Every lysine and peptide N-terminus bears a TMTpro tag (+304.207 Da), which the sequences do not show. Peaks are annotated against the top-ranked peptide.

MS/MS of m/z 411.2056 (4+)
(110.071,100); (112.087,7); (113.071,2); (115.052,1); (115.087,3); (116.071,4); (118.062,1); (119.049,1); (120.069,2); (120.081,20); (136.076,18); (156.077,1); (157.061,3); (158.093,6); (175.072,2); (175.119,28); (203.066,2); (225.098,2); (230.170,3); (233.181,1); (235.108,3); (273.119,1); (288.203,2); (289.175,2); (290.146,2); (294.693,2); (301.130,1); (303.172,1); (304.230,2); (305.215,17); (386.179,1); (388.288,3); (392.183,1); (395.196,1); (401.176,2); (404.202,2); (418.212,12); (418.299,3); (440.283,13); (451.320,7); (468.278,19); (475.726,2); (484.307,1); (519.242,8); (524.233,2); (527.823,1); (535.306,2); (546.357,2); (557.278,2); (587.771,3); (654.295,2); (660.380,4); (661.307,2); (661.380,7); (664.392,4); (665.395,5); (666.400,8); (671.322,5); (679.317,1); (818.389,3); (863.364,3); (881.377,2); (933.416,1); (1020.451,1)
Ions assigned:
175.12 → y1 +R
290.15 → y2 +D
475.73 → y7^2
519.24 → y8^2 +S
587.77 → y9^2 +H
392.18 → y9^3
468.28 → b1 +Y
303.17 → b2^2 +H
404.20 → b4^2 +SD
158.09 → y1-17
273.12 → y2-17
401.18 → y3-17
557.28 → y4-17
671.32 → y5-17
818.39 → y6-17
933.42 → y7-17
1020.45 → y8-17
395.20 → b4-18^2
440.28 → a1
175.07 → int(SD-28)
203.07 → int(SD)
225.10 → int(HS)
110.07 → imm. H
112.09 → imm. R-17
120.08 → imm. F
136.08 → imm. Y
305.22 → tag ion
Suggested sequence: YHSDFNRQDR (high)
Mods: only the fixed ones; Molecular formula: C64[13C]7H105N21[15N]2O22; Calculated mass: 1640.7980 Da; Intensity explained: 72%; Bond coverage: 6 of 9; Protein: Scaffold attachment factor B1 (SAFB, Q15424); Species: Homo sapiens; Measured neutral mass: 1640.793 Da

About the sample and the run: The analysed material came from Homo sapiens. Sample conditions: strain: LNCaP; material: nuclear lysate. Cleavage enzyme: trypsin. The mass spectrometer used was Orbitrap Exploris 480, with HCD as the fragmentation method.